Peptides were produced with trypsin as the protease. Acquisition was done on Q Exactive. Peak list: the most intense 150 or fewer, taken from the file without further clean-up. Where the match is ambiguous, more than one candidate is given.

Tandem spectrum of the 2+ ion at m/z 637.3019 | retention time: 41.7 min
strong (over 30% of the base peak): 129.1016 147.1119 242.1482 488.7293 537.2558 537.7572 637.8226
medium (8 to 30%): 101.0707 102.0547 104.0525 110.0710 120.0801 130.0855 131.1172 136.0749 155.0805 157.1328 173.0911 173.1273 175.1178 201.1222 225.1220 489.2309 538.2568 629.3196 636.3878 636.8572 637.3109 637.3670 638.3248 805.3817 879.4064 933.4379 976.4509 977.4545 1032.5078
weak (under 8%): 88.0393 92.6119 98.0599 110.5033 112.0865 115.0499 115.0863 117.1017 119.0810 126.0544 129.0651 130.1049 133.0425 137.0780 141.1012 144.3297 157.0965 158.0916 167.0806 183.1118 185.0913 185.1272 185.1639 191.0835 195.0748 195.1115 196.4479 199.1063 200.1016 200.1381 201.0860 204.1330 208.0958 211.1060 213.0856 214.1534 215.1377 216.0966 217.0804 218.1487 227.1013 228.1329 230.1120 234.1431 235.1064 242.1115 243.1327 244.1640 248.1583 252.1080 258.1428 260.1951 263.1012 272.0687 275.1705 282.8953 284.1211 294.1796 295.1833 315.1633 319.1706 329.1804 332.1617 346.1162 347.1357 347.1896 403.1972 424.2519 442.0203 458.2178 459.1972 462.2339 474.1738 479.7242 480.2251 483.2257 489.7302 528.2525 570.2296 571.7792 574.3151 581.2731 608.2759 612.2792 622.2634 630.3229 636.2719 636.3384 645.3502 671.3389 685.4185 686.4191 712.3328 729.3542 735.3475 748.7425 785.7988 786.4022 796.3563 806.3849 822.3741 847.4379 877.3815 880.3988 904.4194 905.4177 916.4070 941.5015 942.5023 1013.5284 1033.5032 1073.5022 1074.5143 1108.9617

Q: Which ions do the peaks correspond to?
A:
- 147.1119: y1 +K
- 462.2339: y4 +PSM
- 622.2634: y5 +C[Carbamidomethyl]
- 735.3475: y6 +I
- 822.3741: y7 +S
- 879.4064: y8 +G
- 976.4509: y9 +P
- 488.7293: y9++
- 1073.5022: y10 +P
- 537.2558: y10++
- 201.0860: b2 +AE
- 129.1016: y1-H2O
- 130.0855: y1-NH3
- 479.7242: y9-H2O++
- 528.2525: y10-H2O++
- 173.0911: a2
- 242.1115: internal PGS
- 258.1428: internal GSI
- 612.2792: internal PPGSIC[Carbamidomethyl]
- 102.0547: Imm-E
- 104.0525: Imm-M
- 133.0425: Imm-C(cam)
- 130.1049: y1-H2O iso1
- 480.2251: y9-H2O++ iso1
- 489.2309: y9++ iso1
- 489.7302: y9++ iso2
- 537.7572: y10++ iso1
- 538.2568: y10++ iso2
- 977.4545: y9 iso1
- 1074.5143: y10 iso1

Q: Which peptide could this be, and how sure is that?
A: AEPPGSIC[Carbamidomethyl]PSMK
Confidence: 99%
Runners-up: -
Apparently also in the isolation window: LQVQC[Carbamidomethyl]ANIEAK (2+, m/z 637.33): y2 218.1487, b2 242.1482, y3 347.1896, y5 574.3151, y6 645.3502, y7 805.3817, y8 933.4379, y9 1032.5078